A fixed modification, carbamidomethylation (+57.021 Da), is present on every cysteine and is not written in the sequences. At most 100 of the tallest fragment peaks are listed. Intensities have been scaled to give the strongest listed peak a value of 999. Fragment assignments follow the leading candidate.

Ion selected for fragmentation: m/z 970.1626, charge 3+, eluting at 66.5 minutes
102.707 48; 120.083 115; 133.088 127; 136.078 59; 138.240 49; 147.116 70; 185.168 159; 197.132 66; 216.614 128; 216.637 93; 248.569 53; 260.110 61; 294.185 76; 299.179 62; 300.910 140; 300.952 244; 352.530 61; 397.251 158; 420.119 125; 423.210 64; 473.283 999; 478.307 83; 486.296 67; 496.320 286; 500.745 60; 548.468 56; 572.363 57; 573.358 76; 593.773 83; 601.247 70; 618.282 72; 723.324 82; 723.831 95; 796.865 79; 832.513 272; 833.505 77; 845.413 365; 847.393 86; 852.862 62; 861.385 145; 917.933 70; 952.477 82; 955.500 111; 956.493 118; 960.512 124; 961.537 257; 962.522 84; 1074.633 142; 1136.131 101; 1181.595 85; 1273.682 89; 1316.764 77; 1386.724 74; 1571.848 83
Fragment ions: F immonium at 120.08, y1 at 147.12, b4^2 at 260.11, y2 at 294.19, b8^2 at 423.21, b11^2 at 593.77, b5 at 618.28, b13^2 at 723.32, b13^2 iso1 at 723.83, b14^2 at 796.87, b8 at 845.41, b15-NH3^2 at 852.86, b15^2 at 861.39, b16^2 at 917.93, y9 at 1074.63, y11 at 1316.76
Sequence: [+43.0058]-SHHNVGGLPEDMQFELIEPLNTLFK - 0.30
Neutral mass: 2907.466 Da

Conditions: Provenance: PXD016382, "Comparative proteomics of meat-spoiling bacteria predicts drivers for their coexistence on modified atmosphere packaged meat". Conditions of this sample: material: bacterial cells; medium: meat simulation medium; time: exponential growth phase. Enzymatic digestion was performed using trypsin. Instrument: Q Exactive HF-X, HCD.